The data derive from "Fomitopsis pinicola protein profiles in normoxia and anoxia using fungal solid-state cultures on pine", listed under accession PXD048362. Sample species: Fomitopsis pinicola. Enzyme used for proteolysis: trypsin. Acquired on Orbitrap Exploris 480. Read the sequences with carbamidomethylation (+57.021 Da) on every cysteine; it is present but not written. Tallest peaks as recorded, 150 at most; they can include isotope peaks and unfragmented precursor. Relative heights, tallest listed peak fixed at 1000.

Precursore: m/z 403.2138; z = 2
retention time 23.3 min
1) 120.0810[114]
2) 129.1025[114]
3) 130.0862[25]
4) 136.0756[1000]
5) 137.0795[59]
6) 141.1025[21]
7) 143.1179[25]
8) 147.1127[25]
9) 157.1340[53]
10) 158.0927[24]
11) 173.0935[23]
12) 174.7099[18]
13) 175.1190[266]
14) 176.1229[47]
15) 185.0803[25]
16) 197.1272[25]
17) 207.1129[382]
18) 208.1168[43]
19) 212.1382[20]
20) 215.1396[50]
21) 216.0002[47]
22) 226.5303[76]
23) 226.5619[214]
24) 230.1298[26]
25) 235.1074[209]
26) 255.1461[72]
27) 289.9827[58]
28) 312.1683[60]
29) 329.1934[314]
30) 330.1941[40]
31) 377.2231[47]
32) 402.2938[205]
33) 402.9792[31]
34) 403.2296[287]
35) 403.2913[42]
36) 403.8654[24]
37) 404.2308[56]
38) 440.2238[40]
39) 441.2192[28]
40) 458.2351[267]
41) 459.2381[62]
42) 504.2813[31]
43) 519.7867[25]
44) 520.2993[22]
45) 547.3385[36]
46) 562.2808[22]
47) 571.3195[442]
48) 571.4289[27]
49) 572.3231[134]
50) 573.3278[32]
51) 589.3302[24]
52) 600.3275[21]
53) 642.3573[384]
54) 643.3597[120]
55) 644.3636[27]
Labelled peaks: [(175.1190, "y1"), (329.1934, "y3"), (458.2351, "y4"), (571.3195, "y5"), (642.3573, "y6"), (235.1074, "b2"), (158.0927, "y1-NH3"), (255.1461, "y2-NH3"), (312.1683, "y3-NH3"), (440.2238, "y4-H2O"), (207.1129, "a2"), (136.0756, "immonium Y"), (137.0795, "immonium Y iso1"), (176.1229, "y1 iso1"), (208.1168, "a2 iso1"), (330.1941, "y3 iso1"), (459.2381, "y4 iso1"), (572.3231, "y5 iso1"), (573.3278, "y5 iso2"), (643.3597, "y6 iso1"), (644.3636, "y6 iso2")]
Rank 1: YAIEGPR - confident, 99%
Modifications: none
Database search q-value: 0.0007
Measured neutral mass: 804.413 Da
Order not shown by the fragments: G5-P6